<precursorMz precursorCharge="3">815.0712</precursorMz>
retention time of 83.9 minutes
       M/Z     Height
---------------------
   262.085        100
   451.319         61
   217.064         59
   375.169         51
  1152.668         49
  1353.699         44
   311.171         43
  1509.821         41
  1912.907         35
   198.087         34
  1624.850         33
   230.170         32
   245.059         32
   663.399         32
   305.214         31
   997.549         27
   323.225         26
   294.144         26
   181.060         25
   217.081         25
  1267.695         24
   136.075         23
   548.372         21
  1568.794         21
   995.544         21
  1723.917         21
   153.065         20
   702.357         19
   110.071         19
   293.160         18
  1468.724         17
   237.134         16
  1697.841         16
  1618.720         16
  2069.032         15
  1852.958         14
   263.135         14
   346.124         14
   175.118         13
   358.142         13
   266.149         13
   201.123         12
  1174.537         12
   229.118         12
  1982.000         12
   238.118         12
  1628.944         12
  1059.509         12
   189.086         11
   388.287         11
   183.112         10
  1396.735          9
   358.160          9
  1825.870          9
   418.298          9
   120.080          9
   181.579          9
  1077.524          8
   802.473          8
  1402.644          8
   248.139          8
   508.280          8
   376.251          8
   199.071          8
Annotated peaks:
* 451.319 = y1 +K(tmtpro)
* 663.399 = y3 +PD
* 1152.668 = y7
* 1267.695 = y8 +D
* 1396.735 = y9 +E
* 1509.821 = y10 +L
* 1624.850 = y11 +D
* 1723.917 = y12 +V
* 1852.958 = y13 +E
* 1982.000 = y14 +E
* 2069.032 = y15 +S
* 262.085 = b2 +M(ox)N
* 375.169 = b3 +L
* 802.473 = y4-NH3
* 198.087 = b2-CH4SO
* 245.059 = b2-NH3
* 311.171 = b3-CH4SO
* 358.142 = b3-NH3
* 346.124 = internal SEE
* 358.160 = internal EEV
* 136.075 = immonium Y
* 305.214 = tag ion
ID: M(ox)NLSEEVDLEDYVARPDK(tmtpro)
Assignment confidence: high
Could also be: none found
Modifications: oxidation on M1 and a TMTpro tag on K18
Monoisotopic mass: 2442.1909 Da
Share of listed intensity explained: 48%
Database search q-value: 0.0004
Observed mass: 2442.192 Da
Residues whose order the peaks leave open: M1-N2, Y12-R15, P16-D17

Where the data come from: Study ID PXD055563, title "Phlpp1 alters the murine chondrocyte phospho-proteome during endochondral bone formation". Sample origin: Mus musculus. Sample details: material: chondrocytes; extract: total protein (unenriched); fraction: 09. The digest was prepared with trypsin. MS/MS acquired on Orbitrap Fusion Lumos.